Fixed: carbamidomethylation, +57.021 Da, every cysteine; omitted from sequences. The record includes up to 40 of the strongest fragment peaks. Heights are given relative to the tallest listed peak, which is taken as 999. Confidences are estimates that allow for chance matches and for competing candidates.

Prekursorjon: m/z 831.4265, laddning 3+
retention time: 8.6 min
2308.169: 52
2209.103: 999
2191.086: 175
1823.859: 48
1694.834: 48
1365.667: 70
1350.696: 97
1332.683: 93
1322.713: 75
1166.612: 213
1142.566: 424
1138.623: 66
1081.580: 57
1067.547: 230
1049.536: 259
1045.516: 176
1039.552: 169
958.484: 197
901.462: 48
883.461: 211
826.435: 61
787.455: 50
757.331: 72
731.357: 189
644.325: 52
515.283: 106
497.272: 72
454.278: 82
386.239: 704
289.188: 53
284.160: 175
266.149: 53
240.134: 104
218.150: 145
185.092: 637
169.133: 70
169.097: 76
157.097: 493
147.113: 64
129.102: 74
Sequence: SPVPSLRPSSTGPSPSGGLSEEPAAK
Chance of being right: 99%
Also possible: none
Formula: C106H174N30O39
Calculated monoisotopic mass: 2491.2554 Da
Precursor error: +0.9 ppm
Precursor neutral mass: 2491.258 Da
Residues the ladder does not order: S1-P2, P4-G12, P13-S14, G18-L19
Fragment matches: [(129.102, "y(1)-H2O"), (147.113, "y(1)"), (157.097, "a(2)"), (169.097, "int(PA)"), (185.092, "b(2)"), (218.150, "y(2)"), (240.134, "int(PAA)"), (266.149, "b(3)-H2O"), (284.160, "b(3)"), (289.188, "y(3)"), (386.239, "y(4)"), (454.278, "int(PSLR)"), (497.272, "y(5)-H2O"), (515.283, "y(5)"), (644.325, "y(6)"), (731.357, "y(7)"), (826.435, "y(8)-H2O"), (901.462, "y(9)"), (958.484, "y(10)"), (1045.516, "y(11)"), (1138.623, "a(12)"), (1142.566, "y(12)"), (1166.612, "b(12)"), (1322.713, "a(14)"), (1332.683, "b(14)-H2O"), (1350.696, "b(14)"), (1365.667, "y(15)-H2O"), (2191.086, "y(23)-H2O"), (2209.103, "y(23)"), (2308.169, "y(24)")]

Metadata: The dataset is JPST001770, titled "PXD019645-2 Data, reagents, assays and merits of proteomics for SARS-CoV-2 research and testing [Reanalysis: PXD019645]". Digestion of the proteins employed trypsin. Spectrometer: Orbitrap Fusion Lumos.